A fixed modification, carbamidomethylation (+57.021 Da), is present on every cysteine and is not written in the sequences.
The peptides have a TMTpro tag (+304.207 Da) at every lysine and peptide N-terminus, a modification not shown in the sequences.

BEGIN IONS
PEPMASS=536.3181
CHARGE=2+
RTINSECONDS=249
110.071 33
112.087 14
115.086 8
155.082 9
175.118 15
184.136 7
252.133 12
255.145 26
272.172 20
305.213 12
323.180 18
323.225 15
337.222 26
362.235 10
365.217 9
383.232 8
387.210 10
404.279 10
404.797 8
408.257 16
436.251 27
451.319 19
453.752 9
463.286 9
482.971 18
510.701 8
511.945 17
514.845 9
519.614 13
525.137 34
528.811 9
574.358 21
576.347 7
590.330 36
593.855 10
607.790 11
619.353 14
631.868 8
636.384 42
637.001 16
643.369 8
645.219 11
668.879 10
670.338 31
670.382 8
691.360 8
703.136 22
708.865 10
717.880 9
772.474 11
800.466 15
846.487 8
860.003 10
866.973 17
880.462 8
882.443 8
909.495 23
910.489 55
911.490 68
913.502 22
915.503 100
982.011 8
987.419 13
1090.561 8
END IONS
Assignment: MPGPLPR
Probability correct: 0.80
Measured neutral mass: 1070.622 Da
Peak assignments:
| m/z | ion |
|---|---|
| 112.087 | imm. R-NH3 |
| 175.118 | y1 |
| 255.145 | y2-NH3 |
| 272.172 | y2 |
| 305.213 | whole tag |
| 408.257 | a1 |
| 436.251 | b1 |
| 590.330 | b3 |
| 619.353 | y6-NH3 |
| 636.384 | y6 |
| 772.474 | a5 |
| 800.466 | b5 |

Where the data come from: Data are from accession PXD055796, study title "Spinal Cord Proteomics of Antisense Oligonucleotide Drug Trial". Taxon: Homo sapiens. Sample details: run type: fraction series; material: spinal cord tissue; extract: high-pH reversed-phase peptide fraction; fraction: 05. Proteins were subjected to digestion with trypsin. Instrument = Orbitrap Astral; fragmentation = HCD.